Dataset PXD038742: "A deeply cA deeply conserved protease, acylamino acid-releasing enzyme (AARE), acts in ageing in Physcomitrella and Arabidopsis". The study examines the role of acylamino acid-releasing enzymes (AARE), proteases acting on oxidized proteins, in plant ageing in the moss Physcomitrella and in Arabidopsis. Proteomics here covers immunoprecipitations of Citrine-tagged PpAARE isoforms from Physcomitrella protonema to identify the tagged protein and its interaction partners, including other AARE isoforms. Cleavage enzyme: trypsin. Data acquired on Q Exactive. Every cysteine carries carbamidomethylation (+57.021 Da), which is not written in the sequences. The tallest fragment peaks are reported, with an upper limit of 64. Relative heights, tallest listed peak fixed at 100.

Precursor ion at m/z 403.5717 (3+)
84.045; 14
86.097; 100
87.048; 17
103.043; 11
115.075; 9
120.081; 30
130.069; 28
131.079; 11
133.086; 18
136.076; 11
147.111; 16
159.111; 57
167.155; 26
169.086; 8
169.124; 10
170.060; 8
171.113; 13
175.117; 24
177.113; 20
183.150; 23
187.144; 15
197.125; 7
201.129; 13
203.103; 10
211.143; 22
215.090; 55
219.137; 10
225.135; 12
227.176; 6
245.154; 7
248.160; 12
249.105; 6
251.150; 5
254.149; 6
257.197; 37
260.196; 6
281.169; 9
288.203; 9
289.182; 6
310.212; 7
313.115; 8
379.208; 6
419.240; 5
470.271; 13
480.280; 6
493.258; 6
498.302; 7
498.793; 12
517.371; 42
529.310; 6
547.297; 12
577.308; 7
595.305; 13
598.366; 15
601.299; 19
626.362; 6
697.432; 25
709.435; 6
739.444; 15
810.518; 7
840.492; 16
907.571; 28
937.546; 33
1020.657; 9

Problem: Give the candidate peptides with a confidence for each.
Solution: ASLPTIQHLTK [secure]

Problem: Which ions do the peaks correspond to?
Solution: y1 at 147.111; y2 at 248.160; y4 at 498.302; y5 at 626.362; y6 at 739.444; y7 at 840.492; y8 at 937.546; b3-18 at 254.149; a2 at 131.079; IQH internal at 379.208; PTIQH internal at 577.308; imm Q-17 at 84.045; imm L/I at 86.097

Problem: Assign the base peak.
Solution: mz=86.097; ion=imm L/I; description=the immonium ion of leucine or isoleucine

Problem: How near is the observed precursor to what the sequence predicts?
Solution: From the calculated m/z, 403.5714, an error of +0.7 ppm follows.

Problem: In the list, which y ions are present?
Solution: y1, y2, y4, y5, y6, y7 and y8.